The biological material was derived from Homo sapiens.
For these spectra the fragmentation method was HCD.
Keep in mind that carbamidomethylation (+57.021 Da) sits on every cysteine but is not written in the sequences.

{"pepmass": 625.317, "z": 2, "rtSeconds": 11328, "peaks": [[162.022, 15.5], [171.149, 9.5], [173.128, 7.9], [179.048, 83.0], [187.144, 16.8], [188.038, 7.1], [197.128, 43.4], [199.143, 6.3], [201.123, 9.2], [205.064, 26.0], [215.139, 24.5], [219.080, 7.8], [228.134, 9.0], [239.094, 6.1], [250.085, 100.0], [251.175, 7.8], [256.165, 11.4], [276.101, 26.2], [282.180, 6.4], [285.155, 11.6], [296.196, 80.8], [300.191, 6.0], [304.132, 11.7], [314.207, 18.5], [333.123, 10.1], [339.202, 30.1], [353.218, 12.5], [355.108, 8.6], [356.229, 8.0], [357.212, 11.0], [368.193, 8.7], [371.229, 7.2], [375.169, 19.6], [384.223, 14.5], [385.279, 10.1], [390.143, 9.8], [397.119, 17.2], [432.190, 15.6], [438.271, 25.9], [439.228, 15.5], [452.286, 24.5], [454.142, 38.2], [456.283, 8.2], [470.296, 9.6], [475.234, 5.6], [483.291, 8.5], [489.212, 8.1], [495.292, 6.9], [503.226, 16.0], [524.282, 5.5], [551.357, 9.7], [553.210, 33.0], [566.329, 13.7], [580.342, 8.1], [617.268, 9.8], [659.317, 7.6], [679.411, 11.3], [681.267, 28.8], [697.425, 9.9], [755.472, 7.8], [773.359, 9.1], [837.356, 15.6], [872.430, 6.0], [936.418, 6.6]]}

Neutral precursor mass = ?
Result 1248.619 Da; calc: (m/z − 1.00728) × 2.

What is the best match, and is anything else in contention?
1. ITVVGVGAVGM[Oxidation]AC - 99%

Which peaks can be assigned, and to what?
179.048 (y(1) +C); 250.085 (y(2) +A); 397.119 (y(3) +M[Oxidation]); 454.142 (y(4) +G); 553.210 (y(5) +V); 681.267 (y(7) +GA); 837.356 (y(9) +GV); 936.418 (y(10) +V); 215.139 (b(2) +IT); 314.207 (b(3) +V); 470.296 (b(5) +VG); 697.425 (b(8) +VGA); 333.123 (y(3)-CH4SO); 390.143 (y(4)-CH4SO); 489.212 (y(5)-CH4SO); 617.268 (y(7)-CH4SO); 773.359 (y(9)-CH4SO); 872.430 (y(10)-CH4SO); 197.128 (b(2)-H2O); 296.196 (b(3)-H2O); 452.286 (b(5)-H2O); 551.357 (b(6)-H2O); 679.411 (b(8)-H2O); 187.144 (a(2)); 171.149 (int(VV-CO)); 173.128 (int(TV-CO)); 199.143 (int(VV)); 201.123 (int(TV)); 205.064 (int(GM[Oxidation])); 219.080 (int(M[Oxidation]A)); 228.134 (int(VGA)); 256.165 (int(VVG)); 276.101 (int(GM[Oxidation]A)); 282.180 (int(TVV-H2O)); 285.155 (int(GVGA)); 300.191 (int(TVV)); 304.132 (int(VGM[Oxidation])); 357.212 (int(TVVG)); 375.169 (int(AVGM[Oxidation]))

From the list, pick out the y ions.
y1, y2, y3, y4, y5, y7, y9 and y10.

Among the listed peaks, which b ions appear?
b2, b3, b5 and b8.